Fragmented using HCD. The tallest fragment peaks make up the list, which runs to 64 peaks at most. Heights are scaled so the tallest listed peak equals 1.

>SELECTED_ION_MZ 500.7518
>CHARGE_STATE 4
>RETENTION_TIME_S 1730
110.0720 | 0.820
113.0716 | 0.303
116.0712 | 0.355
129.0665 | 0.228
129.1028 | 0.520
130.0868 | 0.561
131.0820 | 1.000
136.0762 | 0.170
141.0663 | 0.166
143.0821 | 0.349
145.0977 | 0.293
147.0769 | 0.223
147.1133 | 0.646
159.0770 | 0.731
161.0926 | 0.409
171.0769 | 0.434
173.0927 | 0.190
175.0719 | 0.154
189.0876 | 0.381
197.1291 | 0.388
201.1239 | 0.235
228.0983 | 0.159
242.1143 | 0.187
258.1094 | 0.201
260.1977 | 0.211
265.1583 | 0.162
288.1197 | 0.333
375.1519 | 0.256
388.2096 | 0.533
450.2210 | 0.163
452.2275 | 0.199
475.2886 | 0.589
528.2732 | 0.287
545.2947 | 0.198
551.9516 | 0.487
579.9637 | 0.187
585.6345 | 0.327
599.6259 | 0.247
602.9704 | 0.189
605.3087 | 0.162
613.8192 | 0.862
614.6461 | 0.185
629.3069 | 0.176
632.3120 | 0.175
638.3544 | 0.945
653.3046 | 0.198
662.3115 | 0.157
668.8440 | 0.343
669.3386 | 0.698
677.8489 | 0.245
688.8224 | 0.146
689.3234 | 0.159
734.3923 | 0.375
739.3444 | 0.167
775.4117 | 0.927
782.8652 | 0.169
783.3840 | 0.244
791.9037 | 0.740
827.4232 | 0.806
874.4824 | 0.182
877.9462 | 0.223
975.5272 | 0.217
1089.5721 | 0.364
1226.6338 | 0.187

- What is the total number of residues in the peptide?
  Residue count: 19.

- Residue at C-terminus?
  K, that is, lysine.

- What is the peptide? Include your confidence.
  ASSTADIQHNTVHYGSALK
Confidence: 99%

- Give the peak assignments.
  147.1133 -> y1, 260.1977 -> y2, 475.2886 -> y5, 638.3544 -> y6, 775.4117 -> y7, 388.2096 -> y7++, 874.4824 -> y8, 975.5272 -> y9, 1089.5721 -> y10, 545.2947 -> y10++, 1226.6338 -> y11, 613.8192 -> y11++, 677.8489 -> y12++, 734.3923 -> y13++, 791.9037 -> y14++, 528.2732 -> y14+++, 827.4232 -> y15++, 551.9516 -> y15+++, 877.9462 -> y16++, 585.6345 -> y16+++, 614.6461 -> y17+++, 159.0770 -> b2, 129.1028 -> y1-H2O, 130.0868 -> y1-NH3, 201.1239 -> y4-NH3++, 605.3087 -> y11-NH3++, 668.8440 -> y12-H2O++, 669.3386 -> y12-NH3++, 783.3840 -> y14-NH3++, 141.0663 -> b2-H2O, 228.0983 -> b3-H2O, 782.8652 -> b15-H2O++, 131.0820 -> a2, 145.0977 -> internal TA-CO, 147.0769 -> internal SS-CO, 161.0926 -> internal ST-CO, 171.0769 -> internal ST-H2O, 173.0927 -> internal TA, 175.0719 -> internal SS, 189.0876 -> internal ST, 288.1197 -> internal TAD, 375.1519 -> internal STAD, 452.2275 -> internal HNTV, 110.0720 -> imm(H), 136.0762 -> imm(Y)

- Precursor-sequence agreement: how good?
  Error in ppm: +1.1 (calculated m/z 500.7513).

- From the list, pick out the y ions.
  y1, y2, y5, y6, y7, y8, y9, y10, y11, y12, y13, y14, y15, y16 and y17.